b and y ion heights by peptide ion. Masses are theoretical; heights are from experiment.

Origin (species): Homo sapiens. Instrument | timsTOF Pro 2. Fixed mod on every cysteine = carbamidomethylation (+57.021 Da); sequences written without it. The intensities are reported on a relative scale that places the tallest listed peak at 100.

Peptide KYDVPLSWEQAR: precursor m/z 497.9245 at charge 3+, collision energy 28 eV
	{503.257, 100%} (y4)
	{689.337, 67%} (y5)
	{803.430, 59%} (b7)
	{506.261, 52%} (b4)
	{374.215, 50%} (y3)
	{603.314, 40%} (b5)
	{776.369, 25%} (y6)
	{716.398, 8%} (b6)

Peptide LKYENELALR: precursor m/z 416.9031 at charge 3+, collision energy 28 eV
	{534.292, 100%} (b4)
	{568.309, 79%} (y9++)
	{359.240, 76%} (y3)
	{288.203, 56%} (y2)
	{648.335, 54%} (b5)
	{472.324, 51%} (y4)
	{405.250, 50%} (b3)
	{601.367, 47%} (y5)

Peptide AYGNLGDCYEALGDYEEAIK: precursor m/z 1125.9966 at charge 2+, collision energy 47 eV
	{519.256, 100%} (b5)
	{1237.595, 84%} (y11)
	{460.277, 81%} (y4)
	{752.383, 81%} (y6)
	{406.172, 81%} (b4)
	{589.319, 60%} (y5)
	{1108.552, 59%} (y10)
	{1327.562, 57%} (b12)
	{924.431, 46%} (y8)
	{1014.399, 43%} (b9)
	{1143.441, 39%} (b10)

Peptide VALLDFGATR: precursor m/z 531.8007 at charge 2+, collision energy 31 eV
	{551.294, 100%} (y5)
	{779.405, 88%} (y7)
	{666.321, 79%} (y6)
	{347.204, 39%} (y3)
	{404.225, 28%} (y4)
	{963.526, 25%} (y9)
	{892.489, 24%} (y8)
	{284.197, 9%} (b3)

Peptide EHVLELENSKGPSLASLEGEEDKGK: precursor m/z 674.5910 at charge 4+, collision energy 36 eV
	{762.363, 100%} (y7)
	{581.783, 88%} (y11++)
	{381.685, 82%} (y7++)
	{267.109, 50%} (b2)
	{502.748, 48%} (y9++)
	{667.341, 47%} (b12++)
	{590.304, 46%} (b10++)
	{1162.559, 45%} (y11)
	{710.857, 45%} (b13++)
	{576.299, 45%} (y5)
	{891.405, 43%} (y8)
	{447.256, 42%} (y4)
	{546.264, 40%} (y10++)
	{758.878, 36%} (y15++)
	{1004.490, 32%} (y9)
	{705.341, 31%} (y6)
	{608.304, 30%} (b5)
	{1091.521, 30%} (y10)
	{850.430, 27%} (b7)
	{767.399, 27%} (b14++)
	{923.463, 26%} (y18++)
	{366.177, 25%} (b3)
	{721.388, 25%} (b6)
	{967.497, 25%} (b18++)
	{446.206, 23%} (y8++)
	{1051.505, 16%} (b9)
	{1165.590, 10%} (y22++)

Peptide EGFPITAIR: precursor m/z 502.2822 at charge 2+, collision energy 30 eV
	{670.425, 100%} (y6)
	{460.288, 51%} (y4)
	{573.372, 39%} (y5)
	{359.240, 31%} (y3)
	{334.140, 22%} (b3)
	{817.493, 19%} (y7)
	{544.277, 16%} (b5)
	{874.515, 14%} (y8)
	{431.193, 1%} (b4)

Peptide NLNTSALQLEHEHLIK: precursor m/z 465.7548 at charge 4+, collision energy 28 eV
	{510.340, 100%} (y4)
	{388.724, 94%} (y6++)
	{573.817, 75%} (y9++)
	{776.441, 73%} (y6)
	{443.225, 69%} (b4)
	{509.788, 67%} (y8++)
	{1018.568, 64%} (y8)
	{453.246, 60%} (y7++)
	{342.177, 60%} (b3)
	{530.257, 53%} (b5)
	{630.359, 52%} (y10++)
	{1146.627, 48%} (y9)
	{601.294, 36%} (b6)
	{639.382, 33%} (y5)

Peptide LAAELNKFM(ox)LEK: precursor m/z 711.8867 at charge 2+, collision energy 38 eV
	{1238.645, 100%} (y10)
	{498.292, 71%} (b5)
	{385.208, 65%} (b4)
	{925.481, 65%} (y7)
	{389.239, 61%} (y3)
	{276.155, 59%} (y2)
	{536.275, 50%} (y4)
	{811.438, 47%} (y6)
	{1276.661, 40%} (b11)
	{1038.565, 31%} (y8)
	{683.343, 8%} (y5)
	{1167.608, 7%} (y9)

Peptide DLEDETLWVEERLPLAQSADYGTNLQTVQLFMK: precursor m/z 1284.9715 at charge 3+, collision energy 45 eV
	{816.362, 100%} (b7)
	{666.364, 94%} (y5)
	{425.222, 92%} (y3)
	{814.894, 91%} (b13++)
	{1156.058, 82%} (b20++)
	{972.480, 79%} (y17++)
	{771.903, 75%} (y13++)
	{703.278, 74%} (b6)
	{1113.067, 71%} (y20++)
	{1007.999, 70%} (y18++)
	{602.230, 68%} (b5)
	{538.306, 64%} (y4)
	{1107.623, 64%} (y9)
	{765.433, 63%} (y6)
	{1237.590, 63%} (b21++)
	{1221.666, 60%} (y10)
	{866.480, 60%} (y7)
	{1101.510, 53%} (b9)
	{1002.441, 47%} (b8)

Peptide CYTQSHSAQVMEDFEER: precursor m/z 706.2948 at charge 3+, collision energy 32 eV
	{824.342, 100%} (y6)
	{647.271, 74%} (b11++)
	{324.101, 60%} (b2)
	{955.383, 50%} (y7)
	{695.299, 46%} (y5)
	{478.195, 46%} (y7++)
	{897.392, 46%} (y15++)
	{304.162, 44%} (y2)
	{581.751, 43%} (b10++)
	{846.868, 43%} (y14++)
	{425.149, 41%} (b3)
	{532.217, 41%} (b9++)
	{432.669, 38%} (b7++)
	{1162.495, 38%} (b10)
	{935.368, 37%} (b8)
	{782.838, 37%} (y13++)
	{864.331, 34%} (b7)
	{580.273, 33%} (y4)
	{1063.426, 26%} (b9)
	{1054.451, 15%} (y8)

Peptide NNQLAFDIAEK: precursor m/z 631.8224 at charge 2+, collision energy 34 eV
	{793.409, 100%} (y7)
	{357.152, 80%} (b3)
	{906.493, 70%} (y8)
	{460.277, 68%} (y4)
	{470.236, 50%} (b4)
	{1034.552, 47%} (y9)
	{722.372, 39%} (y6)
	{688.341, 36%} (b6)
	{987.489, 25%} (b9)
	{347.193, 25%} (y3)
	{575.304, 22%} (y5)
	{1148.595, 20%} (y10)
	{916.452, 4%} (b8)
	{541.273, 4%} (b5)

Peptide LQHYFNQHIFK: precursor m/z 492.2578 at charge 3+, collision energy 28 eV
	{617.312, 100%} (y9++)
	{534.754, 76%} (b8++)
	{294.181, 46%} (y2)
	{379.209, 44%} (b3)
	{681.341, 36%} (y10++)
	{548.782, 36%} (y8++)
	{672.383, 35%} (y5)
	{407.265, 29%} (y3)
	{933.494, 29%} (y7)
	{544.324, 28%} (y4)
	{786.426, 28%} (y6)
	{1096.557, 16%} (y8)